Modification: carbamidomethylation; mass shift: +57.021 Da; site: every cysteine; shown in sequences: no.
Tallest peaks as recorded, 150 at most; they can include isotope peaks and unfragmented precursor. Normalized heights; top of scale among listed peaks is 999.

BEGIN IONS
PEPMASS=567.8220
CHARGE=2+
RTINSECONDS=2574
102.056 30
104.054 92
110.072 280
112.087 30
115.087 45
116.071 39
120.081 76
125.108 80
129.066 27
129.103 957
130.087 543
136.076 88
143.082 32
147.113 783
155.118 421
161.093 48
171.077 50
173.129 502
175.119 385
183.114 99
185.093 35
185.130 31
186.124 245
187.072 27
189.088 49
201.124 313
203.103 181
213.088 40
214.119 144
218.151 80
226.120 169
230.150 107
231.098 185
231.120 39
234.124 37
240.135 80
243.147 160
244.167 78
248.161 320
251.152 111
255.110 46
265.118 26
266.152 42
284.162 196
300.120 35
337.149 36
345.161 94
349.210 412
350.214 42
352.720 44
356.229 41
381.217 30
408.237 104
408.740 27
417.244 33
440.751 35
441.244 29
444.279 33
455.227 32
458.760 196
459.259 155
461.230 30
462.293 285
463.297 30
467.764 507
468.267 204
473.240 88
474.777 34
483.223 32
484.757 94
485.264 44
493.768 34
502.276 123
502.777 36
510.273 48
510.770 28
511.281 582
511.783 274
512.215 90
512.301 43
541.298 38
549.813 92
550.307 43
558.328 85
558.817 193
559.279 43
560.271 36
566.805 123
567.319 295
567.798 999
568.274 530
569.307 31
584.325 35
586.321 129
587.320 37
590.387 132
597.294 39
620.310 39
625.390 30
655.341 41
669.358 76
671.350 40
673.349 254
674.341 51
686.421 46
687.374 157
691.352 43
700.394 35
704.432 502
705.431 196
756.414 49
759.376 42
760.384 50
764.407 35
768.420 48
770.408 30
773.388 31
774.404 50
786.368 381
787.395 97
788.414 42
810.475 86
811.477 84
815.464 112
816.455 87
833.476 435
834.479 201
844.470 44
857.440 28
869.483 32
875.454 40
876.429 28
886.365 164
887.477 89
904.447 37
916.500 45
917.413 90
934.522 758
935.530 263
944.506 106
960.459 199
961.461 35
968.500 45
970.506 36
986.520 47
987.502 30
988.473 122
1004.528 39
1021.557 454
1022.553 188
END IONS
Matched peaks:
- 147.113: y_1
- 248.161: y_2
- 349.210: y_3
- 462.293: y_4
- 590.387: y_5
- 704.432: y_6
- 352.720: y_6++
- 833.476: y_7
- 417.244: y_7++
- 934.522: y_8
- 467.764: y_8++
- 1021.557: y_9
- 511.281: y_9++
- 201.124: b_2
- 673.349: b_6
- 887.477: b_8
- 129.103: y_1-H2O
- 130.087: y_1-NH3
- 230.150: y_2-H2O
- 444.279: y_4-H2O
- 686.421: y_6-H2O
- 815.464: y_7-H2O
- 816.455: y_7-NH3
- 408.237: y_7-H2O++
- 458.760: y_8-H2O++
- 1004.528: y_9-NH3
- 502.276: y_9-H2O++
- 183.114: b_2-H2O
- 284.162: b_3-H2O
- 655.341: b_6-H2O
- 768.420: b_7-H2O
- 869.483: b_8-H2O
- 173.129: a_2
- 558.817: p-H2O++
- 161.093: internal ST-CO
- 171.077: internal ST-H2O
- 185.093: internal TT-H2O
- 189.088: internal ST
- 203.103: internal TT
- 213.088: internal TE-H2O
- 231.098: internal TE
- 243.147: internal NK
- 356.229: internal NKI
- 102.056: imm E
- 350.214: y_3 isotope
- 408.740: y_7-H2O++ isotope
- 459.259: y_8-H2O++ isotope
- 463.297: y_4 isotope
- 468.267: y_8++ isotope
- 502.777: y_9-H2O++ isotope
- 511.783: y_9++ isotope
- 705.431: y_6 isotope
- 834.479: y_7 isotope
- 935.530: y_8 isotope
- 1022.553: y_9 isotope
Candidate: LSTENKITTK
Match confidence: high, 99%
Calculated monoisotopic mass: 1133.6292 Da
Explained intensity: 58%
Taxon: Homo sapiens
Residues the ladder does not order: none

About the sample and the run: Sample origin: Homo sapiens. Sample details: material: cell line; strain: PEO1. Cleaved with trypsin. Peptides were fragmented with HCD.